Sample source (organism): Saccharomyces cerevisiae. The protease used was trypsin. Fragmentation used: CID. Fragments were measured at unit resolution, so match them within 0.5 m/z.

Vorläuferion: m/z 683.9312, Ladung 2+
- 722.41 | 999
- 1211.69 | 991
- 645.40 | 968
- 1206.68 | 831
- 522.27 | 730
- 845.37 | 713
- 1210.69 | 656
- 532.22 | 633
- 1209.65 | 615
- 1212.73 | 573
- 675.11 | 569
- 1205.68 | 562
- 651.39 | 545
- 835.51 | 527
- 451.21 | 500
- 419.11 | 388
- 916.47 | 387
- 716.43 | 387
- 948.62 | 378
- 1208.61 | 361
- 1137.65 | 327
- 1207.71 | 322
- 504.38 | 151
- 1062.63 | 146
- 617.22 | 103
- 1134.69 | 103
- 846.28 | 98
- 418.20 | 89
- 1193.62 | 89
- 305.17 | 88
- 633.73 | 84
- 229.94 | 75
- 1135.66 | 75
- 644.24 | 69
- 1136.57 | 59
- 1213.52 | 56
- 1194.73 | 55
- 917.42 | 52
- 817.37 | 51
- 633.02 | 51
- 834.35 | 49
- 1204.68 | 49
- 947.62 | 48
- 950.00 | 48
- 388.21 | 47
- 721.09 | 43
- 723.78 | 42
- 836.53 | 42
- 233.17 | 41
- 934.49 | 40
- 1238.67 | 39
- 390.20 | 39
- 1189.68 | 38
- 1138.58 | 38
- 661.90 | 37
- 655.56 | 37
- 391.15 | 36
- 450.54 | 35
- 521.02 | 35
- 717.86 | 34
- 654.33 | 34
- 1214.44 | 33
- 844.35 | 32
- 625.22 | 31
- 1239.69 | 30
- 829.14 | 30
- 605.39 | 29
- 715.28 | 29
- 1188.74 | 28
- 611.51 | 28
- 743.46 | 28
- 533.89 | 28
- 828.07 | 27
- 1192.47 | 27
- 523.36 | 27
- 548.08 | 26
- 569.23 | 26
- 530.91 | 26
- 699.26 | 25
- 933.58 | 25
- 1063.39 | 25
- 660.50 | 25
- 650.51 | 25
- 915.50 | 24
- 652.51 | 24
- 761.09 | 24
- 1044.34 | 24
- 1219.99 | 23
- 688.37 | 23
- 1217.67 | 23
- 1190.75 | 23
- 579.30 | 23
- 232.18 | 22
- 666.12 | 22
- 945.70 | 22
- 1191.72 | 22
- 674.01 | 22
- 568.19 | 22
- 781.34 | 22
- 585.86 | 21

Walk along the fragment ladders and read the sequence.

The neutral mass calculated from the precursor m/z 683.9312 and charge 2+ is 1365.848 Da.

The y ladder begins at 19.018 (water plus a proton) and is read from the C-terminus:
y1 451.21: +432.19 = K(+304.21)
y2 522.27: +71.06 = A
y3 651.39: +129.12 = E
y4 722.41: +71.02 = A
y5 835.51: +113.10 = L/I
y6 948.62: +113.11 = L/I
Last y ion to whole peptide (MH+): 418.24 = N with the terminal +304.21

The b series goes from the N-terminus, and its starting value is a proton (1.007):
b1 419.11: +418.10 = N with the terminal +304.21
b2 532.22: +113.11 = L/I
b3 645.40: +113.18 = L/I
b4 716.43: +71.03 = A
b5 845.37: +128.94 = E
b6 916.47: +71.10 = A
From the end of the b ladder to the whole peptide (MH+, less water): 432.37 = K(+304.21)

(itraq8)-NLLAEAK(itraq8) is the matched peptide, and its calculated mass is 1365.844 Da. Caveat: nothing in these steps tells L from I.

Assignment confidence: very high, 98%
Ions assigned:
  451.21 y1
  522.27 y2
  651.39 y3
  722.41 y4
  835.51 y5
  418.20 y5^2+
  948.62 y6
  419.11 b1
  532.22 b2
  645.40 b3
  716.43 b4
  845.37 b5
  916.47 b6
  617.22 a3
  688.37 a4
  504.38 a2 or y2-H2O
  675.11 precursor-H2O^2+
  523.36 y2 isotope
  652.51 y3 isotope
  836.53 y5 isotope
  846.28 b5 isotope
  917.42 b6 isotope